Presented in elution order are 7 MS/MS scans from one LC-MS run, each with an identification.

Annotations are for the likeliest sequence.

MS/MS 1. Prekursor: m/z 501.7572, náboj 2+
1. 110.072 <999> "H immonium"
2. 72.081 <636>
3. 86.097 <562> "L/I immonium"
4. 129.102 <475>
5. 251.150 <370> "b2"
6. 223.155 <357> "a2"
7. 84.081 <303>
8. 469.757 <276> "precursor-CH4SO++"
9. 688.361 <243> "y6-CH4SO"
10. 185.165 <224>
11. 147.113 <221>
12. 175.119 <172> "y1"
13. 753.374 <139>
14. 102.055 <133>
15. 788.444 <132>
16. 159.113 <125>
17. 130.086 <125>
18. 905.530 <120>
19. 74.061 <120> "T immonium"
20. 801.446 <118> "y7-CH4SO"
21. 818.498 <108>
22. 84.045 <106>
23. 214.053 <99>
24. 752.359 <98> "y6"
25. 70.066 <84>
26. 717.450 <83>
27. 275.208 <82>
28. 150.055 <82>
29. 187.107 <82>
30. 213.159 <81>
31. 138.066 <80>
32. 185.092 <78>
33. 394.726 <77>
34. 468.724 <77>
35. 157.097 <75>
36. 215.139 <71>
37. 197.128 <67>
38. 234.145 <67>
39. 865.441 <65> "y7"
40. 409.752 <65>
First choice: HLDM(ox)TLTR (confidence 90%)
Mods: oxidation on M4; Bonds covered: 3 of 7; Protein match: Chaperone protein DnaK (dnaK, L7VTU6); Species: Thermoclostridium stercorarium

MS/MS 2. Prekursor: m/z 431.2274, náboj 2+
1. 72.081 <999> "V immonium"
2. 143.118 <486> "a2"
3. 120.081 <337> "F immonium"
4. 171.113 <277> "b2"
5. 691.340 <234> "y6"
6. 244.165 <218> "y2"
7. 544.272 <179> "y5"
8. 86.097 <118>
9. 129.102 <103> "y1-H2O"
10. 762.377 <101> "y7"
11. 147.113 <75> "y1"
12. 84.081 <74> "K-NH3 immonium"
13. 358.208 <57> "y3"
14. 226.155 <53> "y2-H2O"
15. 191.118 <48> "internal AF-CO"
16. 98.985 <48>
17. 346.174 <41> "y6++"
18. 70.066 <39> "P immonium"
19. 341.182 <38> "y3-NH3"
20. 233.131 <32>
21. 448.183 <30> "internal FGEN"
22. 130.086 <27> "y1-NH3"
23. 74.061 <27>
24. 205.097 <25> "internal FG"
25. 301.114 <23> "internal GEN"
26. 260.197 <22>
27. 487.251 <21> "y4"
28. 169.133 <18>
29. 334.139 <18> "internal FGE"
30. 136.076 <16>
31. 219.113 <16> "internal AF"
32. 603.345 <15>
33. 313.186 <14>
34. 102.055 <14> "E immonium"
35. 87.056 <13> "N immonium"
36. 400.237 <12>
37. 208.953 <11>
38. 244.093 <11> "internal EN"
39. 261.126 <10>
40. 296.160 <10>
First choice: VAFGENPK (confidence 99%)
Mods: none; Bonds covered: 7 of 7

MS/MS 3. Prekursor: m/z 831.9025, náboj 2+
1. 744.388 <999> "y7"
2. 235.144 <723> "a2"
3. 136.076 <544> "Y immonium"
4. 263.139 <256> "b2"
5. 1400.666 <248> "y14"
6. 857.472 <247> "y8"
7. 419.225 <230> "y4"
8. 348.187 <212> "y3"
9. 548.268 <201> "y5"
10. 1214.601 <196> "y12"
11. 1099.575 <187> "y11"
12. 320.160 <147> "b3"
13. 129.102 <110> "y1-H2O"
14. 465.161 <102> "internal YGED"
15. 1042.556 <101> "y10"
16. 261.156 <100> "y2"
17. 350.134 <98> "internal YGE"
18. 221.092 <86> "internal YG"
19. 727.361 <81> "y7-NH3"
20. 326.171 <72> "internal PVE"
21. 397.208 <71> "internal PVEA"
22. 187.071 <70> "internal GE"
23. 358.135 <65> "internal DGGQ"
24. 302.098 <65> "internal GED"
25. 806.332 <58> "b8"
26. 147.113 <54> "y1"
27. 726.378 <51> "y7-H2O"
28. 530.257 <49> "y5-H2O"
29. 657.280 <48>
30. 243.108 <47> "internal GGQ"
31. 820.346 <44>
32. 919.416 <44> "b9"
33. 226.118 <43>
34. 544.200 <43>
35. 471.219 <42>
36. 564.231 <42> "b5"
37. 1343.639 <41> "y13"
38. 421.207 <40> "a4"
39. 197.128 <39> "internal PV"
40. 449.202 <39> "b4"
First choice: VYGEDGGQLPVEASNK (confidence 99%)
Mods: none; Bonds covered: 12 of 15; Protein match: Phosphoglucomutase (Cthe_1265, A3DEW8); Species: Acetivibrio thermocellus

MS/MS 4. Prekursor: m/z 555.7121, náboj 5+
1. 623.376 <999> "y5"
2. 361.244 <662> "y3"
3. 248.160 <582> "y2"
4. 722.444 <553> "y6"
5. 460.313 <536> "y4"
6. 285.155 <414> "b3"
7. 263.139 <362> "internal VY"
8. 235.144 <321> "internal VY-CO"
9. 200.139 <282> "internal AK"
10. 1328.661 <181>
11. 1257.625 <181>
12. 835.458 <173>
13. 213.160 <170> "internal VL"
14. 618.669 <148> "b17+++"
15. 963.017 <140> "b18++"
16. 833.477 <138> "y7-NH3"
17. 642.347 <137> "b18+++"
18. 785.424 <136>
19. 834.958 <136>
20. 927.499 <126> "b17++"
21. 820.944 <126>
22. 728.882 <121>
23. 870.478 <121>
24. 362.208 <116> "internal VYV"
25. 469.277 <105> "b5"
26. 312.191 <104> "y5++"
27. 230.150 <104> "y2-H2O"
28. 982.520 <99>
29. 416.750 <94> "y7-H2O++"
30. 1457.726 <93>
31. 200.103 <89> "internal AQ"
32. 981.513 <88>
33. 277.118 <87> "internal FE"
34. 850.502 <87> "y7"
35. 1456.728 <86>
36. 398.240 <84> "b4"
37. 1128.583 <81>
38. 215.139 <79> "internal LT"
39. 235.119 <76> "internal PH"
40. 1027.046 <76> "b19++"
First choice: GQVLAKPGSIKPHTYFEAQVYVLTK (confidence 90%)
Mods: none; Bonds covered: 10 of 24; Protein match: Elongation factor Tu (tuf, A3DJ00); Species: Acetivibrio thermocellus

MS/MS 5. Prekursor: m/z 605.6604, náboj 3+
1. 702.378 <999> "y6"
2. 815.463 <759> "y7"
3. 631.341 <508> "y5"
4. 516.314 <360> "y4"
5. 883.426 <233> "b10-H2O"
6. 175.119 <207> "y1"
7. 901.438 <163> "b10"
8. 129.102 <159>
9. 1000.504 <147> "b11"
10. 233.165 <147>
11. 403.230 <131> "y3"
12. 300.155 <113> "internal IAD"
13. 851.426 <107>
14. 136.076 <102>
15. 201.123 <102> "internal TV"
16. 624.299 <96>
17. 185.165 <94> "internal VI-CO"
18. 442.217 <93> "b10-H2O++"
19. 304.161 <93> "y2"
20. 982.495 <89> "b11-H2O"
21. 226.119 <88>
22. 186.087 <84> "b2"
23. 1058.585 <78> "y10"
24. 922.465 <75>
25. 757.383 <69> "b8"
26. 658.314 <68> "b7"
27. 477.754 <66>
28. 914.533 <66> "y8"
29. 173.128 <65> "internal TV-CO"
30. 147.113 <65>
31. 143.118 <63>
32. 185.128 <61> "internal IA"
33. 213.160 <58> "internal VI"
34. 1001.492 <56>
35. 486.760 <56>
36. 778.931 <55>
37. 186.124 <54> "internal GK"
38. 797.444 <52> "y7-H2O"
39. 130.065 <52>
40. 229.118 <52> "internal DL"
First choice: ANGKEGTVGSVIADLVER (confidence 99%)
Mods: none; Bonds covered: 11 of 17; Protein match: Methyl-coenzyme M reductase I subunit beta (mcrB, O27236); Species: Methanothermobacter thermautotrophicus

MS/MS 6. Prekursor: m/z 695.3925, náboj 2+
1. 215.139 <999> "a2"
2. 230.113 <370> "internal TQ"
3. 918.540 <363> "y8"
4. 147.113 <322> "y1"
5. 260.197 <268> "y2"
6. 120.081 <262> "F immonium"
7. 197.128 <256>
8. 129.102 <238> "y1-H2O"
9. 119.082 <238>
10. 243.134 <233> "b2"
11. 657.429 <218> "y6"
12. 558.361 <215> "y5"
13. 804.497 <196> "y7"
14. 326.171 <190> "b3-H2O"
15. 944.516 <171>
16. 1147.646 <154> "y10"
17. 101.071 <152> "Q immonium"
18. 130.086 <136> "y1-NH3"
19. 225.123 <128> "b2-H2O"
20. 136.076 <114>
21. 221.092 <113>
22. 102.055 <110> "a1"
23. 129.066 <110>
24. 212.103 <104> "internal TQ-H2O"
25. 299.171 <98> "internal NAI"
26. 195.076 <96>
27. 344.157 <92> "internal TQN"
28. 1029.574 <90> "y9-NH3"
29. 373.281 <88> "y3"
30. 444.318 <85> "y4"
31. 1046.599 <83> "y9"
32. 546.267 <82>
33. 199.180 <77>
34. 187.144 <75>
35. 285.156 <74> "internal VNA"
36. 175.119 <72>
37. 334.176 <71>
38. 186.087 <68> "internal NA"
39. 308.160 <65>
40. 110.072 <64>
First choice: EITQNFVNAILK (confidence 99%)
Mods: none; Bonds covered: 10 of 11; Protein match: Oxidoreductase domain-containing protein (Cst_c15970, L7VSQ9); Species: Thermoclostridium stercorarium

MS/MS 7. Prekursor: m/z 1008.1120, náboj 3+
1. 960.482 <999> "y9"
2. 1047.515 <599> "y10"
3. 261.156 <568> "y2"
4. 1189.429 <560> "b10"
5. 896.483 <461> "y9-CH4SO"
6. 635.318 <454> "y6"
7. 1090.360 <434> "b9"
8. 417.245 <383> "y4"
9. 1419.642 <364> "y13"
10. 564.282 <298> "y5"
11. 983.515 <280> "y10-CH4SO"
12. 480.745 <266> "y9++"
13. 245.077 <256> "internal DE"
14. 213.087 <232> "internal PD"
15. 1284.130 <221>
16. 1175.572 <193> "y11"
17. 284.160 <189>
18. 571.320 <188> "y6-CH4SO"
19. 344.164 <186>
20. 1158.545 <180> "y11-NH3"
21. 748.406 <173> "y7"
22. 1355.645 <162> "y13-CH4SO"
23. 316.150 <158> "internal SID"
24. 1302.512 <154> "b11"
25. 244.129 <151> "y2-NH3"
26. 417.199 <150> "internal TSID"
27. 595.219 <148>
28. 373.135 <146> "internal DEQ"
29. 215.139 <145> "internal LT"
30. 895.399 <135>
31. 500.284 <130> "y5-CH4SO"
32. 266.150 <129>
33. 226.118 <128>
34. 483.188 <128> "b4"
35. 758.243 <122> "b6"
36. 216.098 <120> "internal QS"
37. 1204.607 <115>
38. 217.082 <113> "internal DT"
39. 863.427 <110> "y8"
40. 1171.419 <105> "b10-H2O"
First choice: YGFDC(cam)DTC(cam)AVLTSIDEQSPDIAM(ox)GVNK (confidence 99%)
Mods: carbamidomethylation on C5, carbamidomethylation on C8 and oxidation on M23; Bonds covered: 15 of 26; Protein match: S-adenosylmethionine synthase (metK, A3DHM4); Species: Acetivibrio thermocellus

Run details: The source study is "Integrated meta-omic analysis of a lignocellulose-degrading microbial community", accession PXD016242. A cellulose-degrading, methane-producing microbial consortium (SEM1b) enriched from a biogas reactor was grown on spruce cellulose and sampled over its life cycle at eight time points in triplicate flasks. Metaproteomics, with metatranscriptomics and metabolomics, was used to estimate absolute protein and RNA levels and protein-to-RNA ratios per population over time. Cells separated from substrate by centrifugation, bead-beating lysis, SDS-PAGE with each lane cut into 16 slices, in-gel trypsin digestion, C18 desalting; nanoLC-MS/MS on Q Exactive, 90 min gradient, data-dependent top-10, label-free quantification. Sample details: organism: SEM1b microbial consortium (Ruminiclostridium thermocellum, Coprothermobacter proteolyticus, Methanothermobacter thermautotrophicus and others); material: cells from culture; medium: spruce cellulose medium; time: 23 h. Digested with trypsin. Tandem mass spectra were obtained on Q Exactive by means of HCD fragmentation.